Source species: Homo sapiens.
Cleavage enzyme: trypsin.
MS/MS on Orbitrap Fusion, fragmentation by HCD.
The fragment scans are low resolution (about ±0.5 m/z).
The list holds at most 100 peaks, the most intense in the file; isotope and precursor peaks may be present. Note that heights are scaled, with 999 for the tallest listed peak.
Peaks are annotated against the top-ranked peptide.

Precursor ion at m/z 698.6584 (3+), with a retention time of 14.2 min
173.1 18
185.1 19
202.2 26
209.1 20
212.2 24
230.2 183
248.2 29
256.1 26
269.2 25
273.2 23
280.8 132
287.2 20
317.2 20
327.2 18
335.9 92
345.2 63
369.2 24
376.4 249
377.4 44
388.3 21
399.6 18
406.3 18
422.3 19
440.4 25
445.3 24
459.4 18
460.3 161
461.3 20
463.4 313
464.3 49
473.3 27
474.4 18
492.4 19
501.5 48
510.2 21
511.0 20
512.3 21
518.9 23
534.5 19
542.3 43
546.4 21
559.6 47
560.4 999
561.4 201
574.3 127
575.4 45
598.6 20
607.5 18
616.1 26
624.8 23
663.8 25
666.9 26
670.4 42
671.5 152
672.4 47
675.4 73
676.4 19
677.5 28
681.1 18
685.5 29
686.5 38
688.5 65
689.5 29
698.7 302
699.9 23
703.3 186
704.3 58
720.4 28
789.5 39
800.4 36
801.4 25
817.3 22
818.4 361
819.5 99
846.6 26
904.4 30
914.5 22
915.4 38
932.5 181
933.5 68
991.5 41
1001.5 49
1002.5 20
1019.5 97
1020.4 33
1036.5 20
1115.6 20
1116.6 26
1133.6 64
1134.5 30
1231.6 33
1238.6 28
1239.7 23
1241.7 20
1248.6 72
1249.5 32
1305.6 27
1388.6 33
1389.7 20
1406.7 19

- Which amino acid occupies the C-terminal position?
  K, that is, lysine.

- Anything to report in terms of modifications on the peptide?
  Affirmative: a TMT 6/10/11-plex tag on the N-terminus and a TMT 6/10/11-plex tag on K15.

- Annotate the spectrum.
  376.4 [y1], 463.4 [y2], 560.4 [y3], 280.8 [y3^2], 688.5 [y4], 789.5 [y5], 846.6 [y6], 345.2 [b1], 460.3 [b2], 574.3 [b3], 703.3 [b4], 818.4 [b5], 932.5 [b6], 1019.5 [b7], 1133.6 [b8], 1248.6 [b9], 624.8 [b9^2], 1305.6 [b10], 1406.7 [b11], 445.3 [y2-H2O], 670.4 [y4-H2O], 671.5 [y4-NH3], 335.9 [y4-H2O^2], 685.5 [b4-H2O], 800.4 [b5-H2O], 914.5 [b6-H2O], 915.4 [b6-NH3], 1001.5 [b7-H2O], 1231.6 [b9-NH3], 1388.6 [b11-H2O], 546.4 [a3], 675.4 [a4], 904.4 [a6], 377.4 [y1 13C], 461.3 [b2 13C], 464.3 [y2 13C], 561.4 [y3 13C], 575.4 [b3 13C], 672.4 [y4-NH3 13C], 689.5 [y4 13C], 704.3 [b4 13C], 819.5 [b5 13C], 933.5 [b6 13C], 1002.5 [b7-H2O 13C], 1020.4 [b7 13C], 1134.5 [b8 13C], 1249.5 [b9 13C], 1389.7 [b11-H2O 13C]

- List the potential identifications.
  * (+229.16)-DDNEDNSNDGTQPSK(+229.16) [0.99]

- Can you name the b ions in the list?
  b1, b2, b3, b4, b5, b6, b7, b8, b9, b10 and b11.

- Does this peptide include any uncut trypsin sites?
  Zero missed sites.

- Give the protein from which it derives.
  PHD finger protein 10 (PHF10, Q8WUB8), residues 30 to 44.